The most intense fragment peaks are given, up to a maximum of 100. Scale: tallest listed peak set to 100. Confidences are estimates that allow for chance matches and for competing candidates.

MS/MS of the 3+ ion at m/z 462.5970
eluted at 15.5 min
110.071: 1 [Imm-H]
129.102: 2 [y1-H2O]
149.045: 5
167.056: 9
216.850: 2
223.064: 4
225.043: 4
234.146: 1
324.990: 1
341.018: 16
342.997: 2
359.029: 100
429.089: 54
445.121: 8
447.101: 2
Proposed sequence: HAGKKPLHGGQQK
Confidence in the match: 0.60
Measured neutral mass: 1384.769 Da

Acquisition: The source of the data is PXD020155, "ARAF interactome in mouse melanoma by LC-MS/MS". The origin of the sample is Mus musculus. Sample conditions: strain: NRAS-mutated mouse melanoma cells; material: cultured melanoma cells; medium: HAM F-12 with 10% fetal bovine serum; extract: anti-ARAF immunoprecipitation, on-bead tryptic digest. Digestion of the proteins employed trypsin. The spectra come from Q Exactive HF-X, and fragmentation was by HCD.